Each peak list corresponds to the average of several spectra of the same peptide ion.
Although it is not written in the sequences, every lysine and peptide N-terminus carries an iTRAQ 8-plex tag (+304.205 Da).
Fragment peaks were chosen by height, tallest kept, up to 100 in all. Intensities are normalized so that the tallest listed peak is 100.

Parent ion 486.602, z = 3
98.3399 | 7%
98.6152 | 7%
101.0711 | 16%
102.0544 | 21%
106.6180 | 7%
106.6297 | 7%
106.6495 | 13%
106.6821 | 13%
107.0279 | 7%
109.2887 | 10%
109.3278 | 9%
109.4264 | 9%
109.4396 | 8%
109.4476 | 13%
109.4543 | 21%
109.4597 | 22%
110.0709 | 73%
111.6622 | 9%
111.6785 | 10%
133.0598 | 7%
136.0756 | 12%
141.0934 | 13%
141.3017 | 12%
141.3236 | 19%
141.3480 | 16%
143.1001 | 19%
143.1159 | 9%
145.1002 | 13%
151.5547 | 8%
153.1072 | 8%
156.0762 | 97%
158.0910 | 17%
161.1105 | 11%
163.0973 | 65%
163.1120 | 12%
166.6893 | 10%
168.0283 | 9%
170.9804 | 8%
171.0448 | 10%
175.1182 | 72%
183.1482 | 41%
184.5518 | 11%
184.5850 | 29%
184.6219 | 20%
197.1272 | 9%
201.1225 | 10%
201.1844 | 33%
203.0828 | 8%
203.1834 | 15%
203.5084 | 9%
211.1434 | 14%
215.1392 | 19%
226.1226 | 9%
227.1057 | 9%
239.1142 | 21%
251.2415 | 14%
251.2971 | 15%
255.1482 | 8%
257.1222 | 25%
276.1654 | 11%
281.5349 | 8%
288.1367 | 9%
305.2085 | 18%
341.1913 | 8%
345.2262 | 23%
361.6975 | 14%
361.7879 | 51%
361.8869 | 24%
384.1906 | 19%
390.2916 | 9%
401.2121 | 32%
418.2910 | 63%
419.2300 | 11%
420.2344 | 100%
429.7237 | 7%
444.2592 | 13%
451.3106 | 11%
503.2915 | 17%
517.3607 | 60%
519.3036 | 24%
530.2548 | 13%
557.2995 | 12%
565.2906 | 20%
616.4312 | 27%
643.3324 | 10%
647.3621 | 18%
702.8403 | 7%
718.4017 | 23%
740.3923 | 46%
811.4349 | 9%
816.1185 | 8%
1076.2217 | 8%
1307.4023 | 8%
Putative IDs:
#1 DVQAPIEPER (prob. 99%)
PTMs: only the fixed ones
Calculated mass: 1456.7829 Da
Backbone bonds with an ion: 8 of 9
Organism: Arabidopsis thaliana
Stretches of unproven order: P8-E9
Peak labels: immonium Q at 101.07, immonium E at 102.05, y1-NH3 at 158.09, y1 at 175.12, y4-NH3(2+) at 257.12, tag ion at 305.21, y6-H2O(2+) at 361.70, y3-NH3 at 384.19, y3 at 401.21, b1 at 420.23, b2 at 519.30, y4 at 530.25, y5 at 643.33, b3 at 647.36, b4 at 718.40, y6 at 740.39, y7 at 811.43

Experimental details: Organism: Arabidopsis thaliana. Fragmentation method: HCD.